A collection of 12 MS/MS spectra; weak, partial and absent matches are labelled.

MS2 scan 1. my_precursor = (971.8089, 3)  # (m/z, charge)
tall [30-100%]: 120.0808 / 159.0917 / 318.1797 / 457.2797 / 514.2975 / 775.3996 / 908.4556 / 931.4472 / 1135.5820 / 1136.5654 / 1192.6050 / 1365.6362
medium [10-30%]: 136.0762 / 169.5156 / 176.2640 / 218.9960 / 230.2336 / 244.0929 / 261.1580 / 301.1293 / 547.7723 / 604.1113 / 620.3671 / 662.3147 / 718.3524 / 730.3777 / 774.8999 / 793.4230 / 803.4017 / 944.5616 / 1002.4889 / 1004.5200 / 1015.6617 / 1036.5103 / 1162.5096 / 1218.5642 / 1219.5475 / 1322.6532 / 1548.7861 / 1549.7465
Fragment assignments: 261.1580 y2 | 457.2797 y4 | 730.3777 y6 | 931.4472 y8 | 1002.4889 y9 | 1218.5642 y11 | 1365.6362 y12 | 793.4230 b7 | 908.4556 b8 | 1036.5103 b9 | 1135.5820 b10 | 718.3524 b12 2+ | 1548.7861 b13 | 774.8999 b13 2+ | 244.0929 internal NE | 301.1293 internal WN | 120.0808 F immonium | 159.0917 W immonium | 775.3996 b13 2+ M+1
Peptide: VHNESILDQVWNIFSEASNSE(cam)PVNK - 55% or VHNESILDQVWNIFSEASNSEPVNK(cam) - 10%

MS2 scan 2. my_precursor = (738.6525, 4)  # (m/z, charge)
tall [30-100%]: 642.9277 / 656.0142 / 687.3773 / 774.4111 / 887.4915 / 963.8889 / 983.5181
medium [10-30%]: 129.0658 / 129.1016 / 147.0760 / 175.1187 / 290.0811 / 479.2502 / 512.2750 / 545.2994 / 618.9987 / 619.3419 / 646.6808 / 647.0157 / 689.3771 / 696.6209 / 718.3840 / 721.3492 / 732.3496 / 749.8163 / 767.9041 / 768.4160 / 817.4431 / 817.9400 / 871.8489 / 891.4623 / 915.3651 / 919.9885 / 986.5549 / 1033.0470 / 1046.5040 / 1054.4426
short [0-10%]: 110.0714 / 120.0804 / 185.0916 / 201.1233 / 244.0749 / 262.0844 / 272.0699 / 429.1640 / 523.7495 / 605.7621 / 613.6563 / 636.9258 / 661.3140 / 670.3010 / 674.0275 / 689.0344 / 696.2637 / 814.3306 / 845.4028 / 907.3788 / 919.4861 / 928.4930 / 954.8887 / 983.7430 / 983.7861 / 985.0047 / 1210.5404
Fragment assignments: 175.1187 y1 | 687.3773 y6 | 774.4111 y7 | 887.4915 y8 | 986.5549 y9 | 718.3840 b13 2+ | 479.2502 b13 3+ | 767.9041 b14 2+ | 512.2750 b14 3+ | 817.4431 b15 2+ | 545.2994 b15 3+ | 919.4861 b17 2+ | 983.5181 b18 2+ | 656.0142 b18 3+ | 1033.0470 b19 2+ | 689.0344 b19 3+ | 110.0714 H immonium | 120.0804 F immonium | 817.9400 b15 2+ M+1 | 919.9885 b17 2+ M+1
Peptide: ITTKPTPHLDGHHVVFGQVISGQEVVR - 90%

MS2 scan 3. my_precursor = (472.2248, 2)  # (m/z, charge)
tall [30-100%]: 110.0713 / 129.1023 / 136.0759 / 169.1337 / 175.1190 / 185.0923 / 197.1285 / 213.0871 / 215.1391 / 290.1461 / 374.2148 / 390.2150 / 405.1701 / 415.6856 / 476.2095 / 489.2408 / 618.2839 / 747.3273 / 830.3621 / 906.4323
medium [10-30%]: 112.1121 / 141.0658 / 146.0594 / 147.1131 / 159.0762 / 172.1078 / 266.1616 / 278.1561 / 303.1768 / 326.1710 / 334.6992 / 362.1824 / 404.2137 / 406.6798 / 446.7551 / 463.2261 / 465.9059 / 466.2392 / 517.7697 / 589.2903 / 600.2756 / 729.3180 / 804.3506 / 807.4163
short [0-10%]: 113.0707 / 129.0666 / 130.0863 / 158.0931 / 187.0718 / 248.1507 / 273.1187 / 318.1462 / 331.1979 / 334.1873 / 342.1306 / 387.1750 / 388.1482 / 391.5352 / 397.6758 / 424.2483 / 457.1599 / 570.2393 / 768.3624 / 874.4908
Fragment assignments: 175.1190 y1 | 303.1768 y3 | 374.2148 y4 | 489.2408 y5 | 618.2839 y6 | 747.3273 y7 | 804.3506 y8 | 197.1285 b2 | 326.1710 b3 | 570.2393 b5 | 158.0931 y1-NH3 | 600.2756 y6-H2O | 729.3180 y7-H2O | 112.1121 a1 | 169.1337 a2 | 463.2261 precursor-H2O 2+
Peptide: (+26)-LGEEDAGAR - 80%

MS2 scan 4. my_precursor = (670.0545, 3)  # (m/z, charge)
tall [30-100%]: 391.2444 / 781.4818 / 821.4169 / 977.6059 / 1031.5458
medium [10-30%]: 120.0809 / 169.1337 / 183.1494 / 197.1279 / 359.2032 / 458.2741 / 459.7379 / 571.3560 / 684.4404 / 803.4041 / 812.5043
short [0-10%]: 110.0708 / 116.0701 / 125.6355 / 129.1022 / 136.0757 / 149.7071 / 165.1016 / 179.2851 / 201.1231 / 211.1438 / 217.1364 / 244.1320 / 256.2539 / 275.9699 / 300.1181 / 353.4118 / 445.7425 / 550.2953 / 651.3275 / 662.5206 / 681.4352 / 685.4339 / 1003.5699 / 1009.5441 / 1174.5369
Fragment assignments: 781.4818 y7 | 391.2444 y7 2+ | 977.6059 y9 | 550.2953 b5 | 821.4169 b8 | 459.7379 b9 2+ | 1031.5458 b10 | 129.1022 y1-H2O | 803.4041 b8-H2O | 169.1337 internal VP-CO | 183.1494 internal PI-CO | 197.1279 internal VP | 211.1438 internal PI | 110.0708 H immonium
Peptide: EGLLHN(deam)GVPIPVPPLDVLK - 85%

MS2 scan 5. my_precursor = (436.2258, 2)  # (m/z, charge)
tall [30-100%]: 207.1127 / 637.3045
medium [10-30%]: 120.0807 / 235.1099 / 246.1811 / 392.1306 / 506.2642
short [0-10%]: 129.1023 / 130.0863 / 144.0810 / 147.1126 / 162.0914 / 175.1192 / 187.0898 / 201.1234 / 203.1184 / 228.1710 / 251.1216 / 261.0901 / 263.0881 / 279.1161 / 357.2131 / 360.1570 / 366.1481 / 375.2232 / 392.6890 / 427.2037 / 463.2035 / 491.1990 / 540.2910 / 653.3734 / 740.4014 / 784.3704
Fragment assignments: 175.1192 y1 | 427.2037 y3 | 540.2910 y4 | 653.3734 y5 | 740.4014 y6
Peptide: MSLLHDR - 90%

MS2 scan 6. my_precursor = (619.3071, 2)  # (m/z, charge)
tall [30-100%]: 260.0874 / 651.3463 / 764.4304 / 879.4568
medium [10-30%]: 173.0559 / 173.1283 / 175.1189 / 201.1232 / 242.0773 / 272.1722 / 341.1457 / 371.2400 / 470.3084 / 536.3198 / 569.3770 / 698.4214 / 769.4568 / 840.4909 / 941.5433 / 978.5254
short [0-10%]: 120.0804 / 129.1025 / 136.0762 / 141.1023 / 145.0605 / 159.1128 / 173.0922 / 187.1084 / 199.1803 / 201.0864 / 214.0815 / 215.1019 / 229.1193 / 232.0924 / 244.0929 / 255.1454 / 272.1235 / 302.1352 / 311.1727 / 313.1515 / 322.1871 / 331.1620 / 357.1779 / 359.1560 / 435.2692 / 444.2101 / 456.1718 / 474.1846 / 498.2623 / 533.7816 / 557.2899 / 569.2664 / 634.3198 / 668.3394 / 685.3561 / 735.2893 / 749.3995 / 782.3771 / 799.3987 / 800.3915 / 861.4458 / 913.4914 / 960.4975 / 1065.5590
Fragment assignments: 764.4304 y7 | 879.4568 y8 | 978.5254 y9 | 1065.5590 y10 | 173.0559 b2 | 260.0874 b3 | 359.1560 b4 | 474.1846 b5 | 444.2101 b9 2+ | 129.1025 y1-H2O | 861.4458 y8-H2O | 242.0773 b3-H2O | 341.1457 b4-H2O | 456.1718 b5-H2O | 145.0605 a2 | 232.0924 a3 | 331.1620 a4 | 159.1128 internal SV-CO | 187.1084 internal SV | 215.1019 internal VD | 244.0929 internal ADG | 302.1352 internal DSV | 120.0804 F immonium
Peptide: GDSVDKVADGFK - 85%

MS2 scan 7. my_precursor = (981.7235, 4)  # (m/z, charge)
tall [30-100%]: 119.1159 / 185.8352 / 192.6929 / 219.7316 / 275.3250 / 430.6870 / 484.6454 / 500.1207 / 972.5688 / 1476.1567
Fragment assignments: no ion series assigned
Peptide: no peptide assigned

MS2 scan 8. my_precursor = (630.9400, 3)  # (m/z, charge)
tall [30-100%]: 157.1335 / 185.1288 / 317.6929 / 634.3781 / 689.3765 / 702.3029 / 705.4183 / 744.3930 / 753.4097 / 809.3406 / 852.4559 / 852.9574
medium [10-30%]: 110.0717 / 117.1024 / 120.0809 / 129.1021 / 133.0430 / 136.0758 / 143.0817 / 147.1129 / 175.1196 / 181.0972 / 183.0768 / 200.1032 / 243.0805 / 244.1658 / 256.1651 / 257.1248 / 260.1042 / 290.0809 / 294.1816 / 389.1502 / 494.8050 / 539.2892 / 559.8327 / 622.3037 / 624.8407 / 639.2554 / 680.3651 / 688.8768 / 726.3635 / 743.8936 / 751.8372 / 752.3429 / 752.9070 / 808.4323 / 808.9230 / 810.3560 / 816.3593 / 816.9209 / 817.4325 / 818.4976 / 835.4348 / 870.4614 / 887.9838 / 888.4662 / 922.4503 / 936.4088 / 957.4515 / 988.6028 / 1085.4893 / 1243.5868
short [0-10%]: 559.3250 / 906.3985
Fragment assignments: 175.1196 y1 | 639.2554 y5 | 752.3429 y6 | 809.3406 y7 | 922.4503 y8 | 1085.4893 y9 | 1243.5868 y11 | 702.3029 y12 2+ | 751.8372 y13 2+ | 816.3593 y14 2+ | 260.1042 b2 | 389.1502 b3 | 243.0805 y4-NH3 2+ | 110.0717 H immonium | 133.0430 C(cam) immonium | 136.0758 Y immonium
Peptide: VC(cam)EVC(cam)SAYLGLHDN(-nh3)DR - 70%

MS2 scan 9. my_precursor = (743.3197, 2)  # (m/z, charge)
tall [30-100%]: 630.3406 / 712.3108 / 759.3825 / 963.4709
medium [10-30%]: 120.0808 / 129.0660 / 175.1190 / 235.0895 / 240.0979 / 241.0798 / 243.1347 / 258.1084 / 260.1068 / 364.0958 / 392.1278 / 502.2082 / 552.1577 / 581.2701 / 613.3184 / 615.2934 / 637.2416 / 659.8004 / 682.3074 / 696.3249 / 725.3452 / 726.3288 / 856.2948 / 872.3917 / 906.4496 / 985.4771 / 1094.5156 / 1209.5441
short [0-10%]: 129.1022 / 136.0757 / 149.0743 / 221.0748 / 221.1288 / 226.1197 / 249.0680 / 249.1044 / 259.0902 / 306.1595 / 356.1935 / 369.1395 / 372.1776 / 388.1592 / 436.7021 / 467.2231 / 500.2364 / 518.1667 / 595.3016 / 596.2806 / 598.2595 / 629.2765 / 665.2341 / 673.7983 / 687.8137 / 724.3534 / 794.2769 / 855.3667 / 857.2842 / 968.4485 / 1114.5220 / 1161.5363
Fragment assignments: 175.1190 y1 | 306.1595 y2 | 630.3406 y5 | 759.3825 y6 | 906.4496 y7 | 963.4709 y8 | 1094.5156 y9 | 392.1278 b3 | 856.2948 b7 | 613.3184 y5-NH3 | 120.0808 F immonium
Peptide: M(ox)FD(-h2o)MGFEPQVMR - 30%

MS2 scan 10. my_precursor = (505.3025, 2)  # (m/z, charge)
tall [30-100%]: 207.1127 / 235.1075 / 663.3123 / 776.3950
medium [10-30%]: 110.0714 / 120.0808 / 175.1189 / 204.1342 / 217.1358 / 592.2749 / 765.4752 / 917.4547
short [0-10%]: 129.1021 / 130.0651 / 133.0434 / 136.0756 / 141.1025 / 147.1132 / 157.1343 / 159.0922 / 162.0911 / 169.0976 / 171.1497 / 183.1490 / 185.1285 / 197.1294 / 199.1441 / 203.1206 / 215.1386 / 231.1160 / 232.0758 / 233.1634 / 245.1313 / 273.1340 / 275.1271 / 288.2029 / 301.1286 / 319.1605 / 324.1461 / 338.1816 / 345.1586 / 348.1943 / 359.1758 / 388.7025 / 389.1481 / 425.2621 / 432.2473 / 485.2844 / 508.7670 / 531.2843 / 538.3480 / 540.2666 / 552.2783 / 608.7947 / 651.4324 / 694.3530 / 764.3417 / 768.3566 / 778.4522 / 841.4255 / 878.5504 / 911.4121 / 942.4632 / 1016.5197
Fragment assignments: 175.1189 y1 | 425.2621 y3 | 538.3480 y4 | 651.4324 y5 | 765.4752 y6 | 878.5504 y7 | 245.1313 b2 | 359.1758 b3 | 217.1358 a2 | 110.0714 H immonium
Peptide: MLNLLIHR - 85%

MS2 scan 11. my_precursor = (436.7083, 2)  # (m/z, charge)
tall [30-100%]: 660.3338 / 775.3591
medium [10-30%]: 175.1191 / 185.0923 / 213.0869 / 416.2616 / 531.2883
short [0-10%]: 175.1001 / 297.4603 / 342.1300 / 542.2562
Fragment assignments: 175.1191 y1 | 416.2616 y3 | 531.2883 y4 | 660.3338 y5 | 775.3591 y6 | 213.0869 b2 | 342.1300 b3 | 185.0923 a2
Peptide: PDEDLQR - 99%

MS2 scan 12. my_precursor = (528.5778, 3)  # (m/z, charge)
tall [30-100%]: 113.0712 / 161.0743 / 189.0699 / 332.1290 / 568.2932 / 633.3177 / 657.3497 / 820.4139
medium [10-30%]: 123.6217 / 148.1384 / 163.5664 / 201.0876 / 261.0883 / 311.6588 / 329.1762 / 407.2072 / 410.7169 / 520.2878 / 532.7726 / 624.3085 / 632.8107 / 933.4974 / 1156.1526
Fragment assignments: 407.2072 y3 | 520.2878 y4 | 657.3497 y5 | 329.1762 y5 2+ | 820.4139 y6 | 410.7169 y6 2+ | 933.4974 y7 | 532.7726 y8 2+ | 568.2932 y9 2+ | 632.8107 y10 2+ | 189.0699 b2 | 624.3085 y10-NH3 2+ | 161.0743 a2 | 201.0876 internal EA | 261.0883 internal ME | 332.1290 internal MEA | 633.3177 y10 2+ M+1
Peptide: GMMEAMLYHIMTR - 99%

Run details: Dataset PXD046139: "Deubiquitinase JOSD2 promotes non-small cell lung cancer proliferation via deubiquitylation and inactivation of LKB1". The specimen is from Homo sapiens. Experimental condition: material: cell lysate affinity pull-down. Proteins were digested with trypsin. Setup: Q Exactive Plus, HCD.